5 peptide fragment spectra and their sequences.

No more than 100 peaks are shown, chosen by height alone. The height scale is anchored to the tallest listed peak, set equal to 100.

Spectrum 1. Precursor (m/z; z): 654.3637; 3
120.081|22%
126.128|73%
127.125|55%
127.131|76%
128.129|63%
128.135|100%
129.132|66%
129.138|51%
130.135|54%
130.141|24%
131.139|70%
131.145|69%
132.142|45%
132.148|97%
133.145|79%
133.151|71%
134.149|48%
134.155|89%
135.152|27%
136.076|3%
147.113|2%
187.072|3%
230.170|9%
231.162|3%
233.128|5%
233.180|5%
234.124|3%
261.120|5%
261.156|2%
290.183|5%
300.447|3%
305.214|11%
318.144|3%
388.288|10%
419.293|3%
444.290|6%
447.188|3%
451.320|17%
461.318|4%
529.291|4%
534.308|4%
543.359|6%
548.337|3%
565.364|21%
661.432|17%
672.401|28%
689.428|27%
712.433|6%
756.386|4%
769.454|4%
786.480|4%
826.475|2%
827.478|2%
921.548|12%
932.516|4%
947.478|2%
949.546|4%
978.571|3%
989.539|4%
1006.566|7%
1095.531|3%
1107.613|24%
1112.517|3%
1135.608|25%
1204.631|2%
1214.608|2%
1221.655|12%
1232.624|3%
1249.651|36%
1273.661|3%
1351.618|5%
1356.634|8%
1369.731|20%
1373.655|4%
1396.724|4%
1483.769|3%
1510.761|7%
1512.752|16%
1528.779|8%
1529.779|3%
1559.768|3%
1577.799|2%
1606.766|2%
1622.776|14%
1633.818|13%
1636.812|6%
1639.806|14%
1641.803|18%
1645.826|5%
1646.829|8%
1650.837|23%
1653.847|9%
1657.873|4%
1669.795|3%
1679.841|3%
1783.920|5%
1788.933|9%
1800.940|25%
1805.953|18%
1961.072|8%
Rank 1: [+304.2071]-RVEPYGENFNK[+304.2071] (99%)
Modified residues: a TMTpro tag on the N-terminus and a TMTpro tag on K11; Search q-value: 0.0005; Taxon: Homo sapiens; Measured neutral mass: 1960.069 Da
Fragment matches: 128.135 [tag reporter], 132.148 [tag reporter], 134.155 [tag reporter], 133.145 [tag reporter], 127.131 [tag reporter], 126.128 [tag reporter], 133.151 [tag reporter], 131.139 [tag reporter], 131.145 [tag reporter], 129.132 [tag reporter], 128.129 [tag reporter], 127.125 [tag reporter], 130.135 [tag reporter], 129.138 [tag reporter], 134.149 [tag reporter], 132.142 [tag reporter], 1249.651 [b8], 672.401 [b3-NH3], 689.428 [b3], 135.152 [tag reporter], 1135.608 [b7], 130.141 [tag reporter], 1107.613 [a7], 120.081 [imm F], 565.364 [y2], 451.320 [y1], 661.432 [a3], 1221.655 [a8], 921.548 [a5], 305.214 [cleaved tag], 1961.072 [prec], 1510.761 [b10], 1006.566 [b6], 543.359 [b2-NH3], 712.433 [y3], 932.516 [b5-NH3], 1396.724 [b9], 989.539 [b6-NH3], 461.318 [b1], 949.546 [b5], 769.454 [b4-NH3], 786.480 [b4], 548.337 [y2-NH3], 136.076 [imm Y], 318.144 [PYG internal], 978.571 [a6], 231.162 [b1++], 1232.624 [b8-NH3], 447.188 [EPYG internal], 826.475 [y4]

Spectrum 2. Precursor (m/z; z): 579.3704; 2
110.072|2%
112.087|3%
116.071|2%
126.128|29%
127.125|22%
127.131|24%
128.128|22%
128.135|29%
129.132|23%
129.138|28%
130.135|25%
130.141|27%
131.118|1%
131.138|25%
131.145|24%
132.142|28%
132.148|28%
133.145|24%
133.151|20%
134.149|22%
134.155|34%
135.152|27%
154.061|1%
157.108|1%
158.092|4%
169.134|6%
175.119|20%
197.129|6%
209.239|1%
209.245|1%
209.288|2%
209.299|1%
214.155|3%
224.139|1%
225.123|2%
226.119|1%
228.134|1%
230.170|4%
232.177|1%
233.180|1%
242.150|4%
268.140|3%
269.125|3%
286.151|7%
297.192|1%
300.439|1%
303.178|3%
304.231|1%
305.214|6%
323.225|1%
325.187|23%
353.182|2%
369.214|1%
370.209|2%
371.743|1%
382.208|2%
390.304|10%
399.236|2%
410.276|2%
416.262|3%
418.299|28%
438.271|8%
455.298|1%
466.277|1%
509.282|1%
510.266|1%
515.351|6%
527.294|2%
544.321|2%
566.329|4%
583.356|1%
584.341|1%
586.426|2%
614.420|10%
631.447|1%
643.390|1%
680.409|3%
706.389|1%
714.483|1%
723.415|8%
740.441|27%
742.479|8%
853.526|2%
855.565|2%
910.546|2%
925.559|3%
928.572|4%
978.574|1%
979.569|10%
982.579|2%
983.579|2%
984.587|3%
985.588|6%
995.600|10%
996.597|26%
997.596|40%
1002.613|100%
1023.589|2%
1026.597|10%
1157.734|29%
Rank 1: [+304.2071]-LPVQLQR (85%); or [+304.2071]-IPVQLQR (15%)
Modified residues: a TMTpro tag on the N-terminus; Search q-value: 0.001; Measured neutral mass: 1156.726 Da
Fragment matches for the leading candidate: 134.155 [tag reporter], 128.135 [tag reporter], 1157.734 [prec], 126.128 [tag reporter], 129.138 [tag reporter], 418.299 [b1], 132.148 [tag reporter], 132.142 [tag reporter], 740.441 [y6], 130.141 [tag reporter], 135.152 [tag reporter], 130.135 [tag reporter], 131.138 [tag reporter], 127.131 [tag reporter], 133.145 [tag reporter], 131.145 [tag reporter], 129.132 [tag reporter], 325.187 [PVQ internal], 127.125 [tag reporter], 134.149 [tag reporter], 128.128 [tag reporter], 175.119 [y1], 133.151 [tag reporter], 614.420 [b3], 390.304 [a1], 723.415 [y6-NH3], 742.479 [b4], 438.271 [PVQL internal], 286.151 [y2-NH3], 305.214 [cleaved tag], 515.351 [b2], 566.329 [PVQLQ internal], 158.092 [y1-NH3], 416.262 [y3], 303.178 [y2], 112.087 [imm R-NH3], 527.294 [y4-NH3], 586.426 [a3], 399.236 [y3-NH3], 544.321 [y4], 855.565 [b5], 370.209 [QLQ internal], 643.390 [y5], 157.108 [y1-H2O], 714.483 [a4]

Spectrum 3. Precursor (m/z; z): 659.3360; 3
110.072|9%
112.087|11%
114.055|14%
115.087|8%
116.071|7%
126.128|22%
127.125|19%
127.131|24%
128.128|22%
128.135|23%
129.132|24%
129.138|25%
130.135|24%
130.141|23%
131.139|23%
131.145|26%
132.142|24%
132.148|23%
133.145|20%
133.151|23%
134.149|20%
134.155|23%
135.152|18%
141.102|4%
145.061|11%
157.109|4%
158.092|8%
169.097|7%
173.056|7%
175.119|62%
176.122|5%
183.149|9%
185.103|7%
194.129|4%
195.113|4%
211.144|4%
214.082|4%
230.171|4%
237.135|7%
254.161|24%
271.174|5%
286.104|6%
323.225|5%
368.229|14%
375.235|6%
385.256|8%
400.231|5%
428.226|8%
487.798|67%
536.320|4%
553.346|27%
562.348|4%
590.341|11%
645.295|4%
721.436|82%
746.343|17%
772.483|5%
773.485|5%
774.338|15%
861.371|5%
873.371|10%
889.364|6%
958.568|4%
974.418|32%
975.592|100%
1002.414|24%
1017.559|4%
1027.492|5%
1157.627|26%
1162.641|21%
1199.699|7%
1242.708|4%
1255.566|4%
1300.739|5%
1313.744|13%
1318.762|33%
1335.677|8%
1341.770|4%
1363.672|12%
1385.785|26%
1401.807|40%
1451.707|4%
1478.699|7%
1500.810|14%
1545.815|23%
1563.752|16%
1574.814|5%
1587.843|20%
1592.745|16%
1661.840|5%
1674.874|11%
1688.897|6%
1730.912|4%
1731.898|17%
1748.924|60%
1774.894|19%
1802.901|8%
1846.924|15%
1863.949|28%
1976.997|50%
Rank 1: [+42.0106]-ADGSSDAAREPRPAPAPIR (99%)
Modified residues: acetylation on the N-terminus; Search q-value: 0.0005; Taxon: Homo sapiens; Measured neutral mass: 1974.986 Da
Fragment matches: 721.436 [y7], 487.798 [y9++], 175.119 [y1], 1401.807 [y13], 974.418 [a10], 553.346 [y5], 131.145 [tag reporter], 129.138 [tag reporter], 1002.414 [b10], 130.135 [tag reporter], 127.131 [tag reporter], 129.132 [tag reporter], 132.142 [tag reporter], 130.141 [tag reporter], 132.148 [tag reporter], 128.135 [tag reporter], 131.139 [tag reporter], 133.151 [tag reporter], 134.155 [tag reporter], 128.128 [tag reporter], 126.128 [tag reporter], 133.145 [tag reporter], 134.149 [tag reporter], 127.125 [tag reporter], 135.152 [tag reporter], 114.055 [b1], 368.229 [y3-NH3], 1313.744 [y12-NH3], 590.341 [PRPAPA internal], 112.087 [imm R-NH3], 873.371 [b9], 158.092 [y1-NH3], 385.256 [y3], 428.226 [AARE internal], 286.104 [b3], 176.122 [y1 isotope], 271.174 [y2-NH3], 1255.566 [b12], 1242.708 [y11-NH3], 536.320 [y5-NH3], 157.109 [y1-H2O]

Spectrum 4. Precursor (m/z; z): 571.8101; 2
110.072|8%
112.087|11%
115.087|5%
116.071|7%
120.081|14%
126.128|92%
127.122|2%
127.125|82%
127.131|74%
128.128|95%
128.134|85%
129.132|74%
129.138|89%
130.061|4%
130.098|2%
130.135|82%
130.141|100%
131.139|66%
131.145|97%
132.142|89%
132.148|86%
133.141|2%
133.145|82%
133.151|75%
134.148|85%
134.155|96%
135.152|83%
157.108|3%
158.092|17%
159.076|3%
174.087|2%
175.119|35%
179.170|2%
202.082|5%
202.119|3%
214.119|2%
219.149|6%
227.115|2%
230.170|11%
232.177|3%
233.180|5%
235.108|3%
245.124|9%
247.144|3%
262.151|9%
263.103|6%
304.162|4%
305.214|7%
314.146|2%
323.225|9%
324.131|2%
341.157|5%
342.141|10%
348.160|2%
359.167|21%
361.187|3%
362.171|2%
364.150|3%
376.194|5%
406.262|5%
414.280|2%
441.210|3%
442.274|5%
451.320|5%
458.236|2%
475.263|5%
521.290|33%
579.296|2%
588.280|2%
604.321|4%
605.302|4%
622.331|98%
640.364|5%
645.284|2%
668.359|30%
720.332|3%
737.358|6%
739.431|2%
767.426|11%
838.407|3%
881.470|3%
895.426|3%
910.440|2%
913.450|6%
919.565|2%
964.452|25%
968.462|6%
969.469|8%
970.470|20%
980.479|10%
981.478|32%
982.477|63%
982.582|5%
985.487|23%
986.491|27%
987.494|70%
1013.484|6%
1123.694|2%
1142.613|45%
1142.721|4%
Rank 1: [+304.2071]-TDFVNSR (99%)
Modified residues: a TMTpro tag on the N-terminus; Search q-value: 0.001; Taxon: Homo sapiens; Measured neutral mass: 1141.606 Da
Fragment matches: 130.141 [tag reporter], 622.331 [y5], 131.145 [tag reporter], 134.155 [tag reporter], 128.128 [tag reporter], 126.128 [tag reporter], 132.142 [tag reporter], 129.138 [tag reporter], 132.148 [tag reporter], 134.148 [tag reporter], 128.134 [tag reporter], 135.152 [tag reporter], 130.135 [tag reporter], 133.145 [tag reporter], 127.125 [tag reporter], 133.151 [tag reporter], 129.132 [tag reporter], 127.131 [tag reporter], 131.139 [tag reporter], 1142.613 [prec], 175.119 [y1], 521.290 [b2], 668.359 [b3], 359.167 [y3-NH3], 158.092 [y1-NH3], 120.081 [imm F], 112.087 [imm R-NH3], 767.426 [b4], 262.151 [y2], 245.124 [y2-NH3], 305.214 [cleaved tag], 737.358 [y6], 475.263 [y4], 376.194 [y3], 640.364 [a3], 406.262 [b1], 605.302 [y5-NH3], 604.321 [y5-H2O], 720.332 [y6-NH3], 157.108 [y1-H2O], 361.187 [FVN internal], 881.470 [b5], 739.431 [a4], 458.236 [y4-NH3], 362.171 [DFV internal], 127.122 [tag reporter], 133.141 [tag reporter]

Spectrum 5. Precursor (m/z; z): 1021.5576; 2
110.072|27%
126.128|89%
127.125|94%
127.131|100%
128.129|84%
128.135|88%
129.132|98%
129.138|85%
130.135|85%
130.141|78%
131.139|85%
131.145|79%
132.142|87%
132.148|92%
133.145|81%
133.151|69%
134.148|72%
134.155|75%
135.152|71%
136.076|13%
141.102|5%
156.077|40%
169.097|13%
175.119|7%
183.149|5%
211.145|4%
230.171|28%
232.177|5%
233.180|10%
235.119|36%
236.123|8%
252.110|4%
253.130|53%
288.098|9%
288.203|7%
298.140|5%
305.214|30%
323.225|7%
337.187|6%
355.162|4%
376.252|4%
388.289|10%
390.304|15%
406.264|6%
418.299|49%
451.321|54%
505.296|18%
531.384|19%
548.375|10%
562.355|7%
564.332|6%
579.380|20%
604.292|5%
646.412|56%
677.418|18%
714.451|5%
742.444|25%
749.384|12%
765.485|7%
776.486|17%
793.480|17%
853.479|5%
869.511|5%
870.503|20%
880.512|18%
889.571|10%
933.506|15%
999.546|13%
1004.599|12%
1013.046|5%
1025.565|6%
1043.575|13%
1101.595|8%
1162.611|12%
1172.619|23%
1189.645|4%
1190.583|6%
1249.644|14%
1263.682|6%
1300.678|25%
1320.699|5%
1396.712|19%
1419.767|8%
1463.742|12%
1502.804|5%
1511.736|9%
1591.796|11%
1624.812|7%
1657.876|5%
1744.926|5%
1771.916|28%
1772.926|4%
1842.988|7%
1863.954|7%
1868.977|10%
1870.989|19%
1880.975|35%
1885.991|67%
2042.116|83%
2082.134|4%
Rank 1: [+304.2071]-LLDFSYEQYQK[+304.2071] (99%)
Modified residues: a TMTpro tag on the N-terminus and a TMTpro tag on K11; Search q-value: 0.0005; Taxon: Homo sapiens; Measured neutral mass: 2041.101 Da
Fragment matches: 127.131 [tag reporter], 129.132 [tag reporter], 127.125 [tag reporter], 132.148 [tag reporter], 126.128 [tag reporter], 128.135 [tag reporter], 132.142 [tag reporter], 130.135 [tag reporter], 131.139 [tag reporter], 129.138 [tag reporter], 128.129 [tag reporter], 2042.116 [prec], 133.145 [tag reporter], 131.145 [tag reporter], 130.141 [tag reporter], 134.155 [tag reporter], 134.148 [tag reporter], 135.152 [tag reporter], 133.151 [tag reporter], 646.412 [b3], 451.321 [y1], 418.299 [b1], 305.214 [cleaved tag], 1300.678 [b8], 742.444 [y3], 1172.619 [b7], 870.503 [y4], 579.380 [y2], 1396.712 [y8], 531.384 [b2], 880.512 [b5], 793.480 [b4], 390.304 [a1], 1249.644 [y7], 999.546 [y5], 1043.575 [b6], 136.076 [imm Y], 1162.611 [y6], 1463.742 [b9], 1591.796 [b10], 1511.736 [y9], 765.485 [a4], 1624.812 [y10], 562.355 [y2-NH3], 1025.565 [b6-H2O], 1013.046 [prec-NH3++], 853.479 [y4-NH3]

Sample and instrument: This sample is of Homo sapiens origin. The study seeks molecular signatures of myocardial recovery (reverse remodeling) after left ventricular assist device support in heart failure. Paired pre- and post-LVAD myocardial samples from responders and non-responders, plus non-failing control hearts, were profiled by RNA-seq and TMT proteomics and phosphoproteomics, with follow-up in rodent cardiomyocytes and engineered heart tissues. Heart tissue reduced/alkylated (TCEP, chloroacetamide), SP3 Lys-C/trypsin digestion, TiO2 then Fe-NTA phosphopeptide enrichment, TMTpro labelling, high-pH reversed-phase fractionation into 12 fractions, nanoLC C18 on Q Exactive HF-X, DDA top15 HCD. For digestion, trypsin was used. Data acquired on Q Exactive HF-X. Where isotope peaks gave a fragment's charge, it was converted to its singly charged m/z.